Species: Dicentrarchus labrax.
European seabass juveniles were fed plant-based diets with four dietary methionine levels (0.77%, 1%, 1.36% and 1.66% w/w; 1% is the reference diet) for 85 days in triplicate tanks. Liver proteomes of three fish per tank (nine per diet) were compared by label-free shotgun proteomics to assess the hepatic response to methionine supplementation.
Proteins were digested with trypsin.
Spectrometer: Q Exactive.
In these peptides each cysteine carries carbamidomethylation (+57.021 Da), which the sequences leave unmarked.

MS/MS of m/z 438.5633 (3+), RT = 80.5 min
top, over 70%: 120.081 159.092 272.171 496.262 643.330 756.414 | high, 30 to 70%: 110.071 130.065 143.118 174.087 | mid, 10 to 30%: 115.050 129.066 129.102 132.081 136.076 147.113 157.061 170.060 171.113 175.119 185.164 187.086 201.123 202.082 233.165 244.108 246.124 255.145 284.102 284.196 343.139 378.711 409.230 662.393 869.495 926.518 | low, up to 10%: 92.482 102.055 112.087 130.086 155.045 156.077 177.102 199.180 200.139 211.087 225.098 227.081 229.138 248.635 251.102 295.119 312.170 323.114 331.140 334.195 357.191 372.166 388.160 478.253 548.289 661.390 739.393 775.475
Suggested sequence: NSWGILFSHPR - confident
Modified residues: none | Elemental formula: C61H88N18O15 | Error: +0.3 ppm | Intensity explained: 69% | Bonds covered: 9 of 10 | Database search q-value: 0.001 | Peptide ends: one end was not made by the enzyme | Residues the ladder does not order: N1-S2
Peak labels: 175.119 y1; 272.171 y2; 409.230 y3; 496.262 y4; 248.635 y4²⁺; 643.330 y5; 756.414 y6; 378.711 y6²⁺; 869.495 y7; 926.518 y8; 202.082 b2; 388.160 b3; 255.145 y2-NH3; 478.253 y4-H2O; 739.393 y6-NH3; 548.289 y9-NH3²⁺; 174.087 a2; 143.118 internal GI-CO; 171.113 internal GI; 225.098 internal SH; 244.108 internal WG; 284.196 internal GIL; 331.140 internal SWG; 357.191 internal WGI; 372.166 internal FSH; 110.071 imm(H); 112.087 imm(R-NH3); 120.081 imm(F); 159.092 imm(W)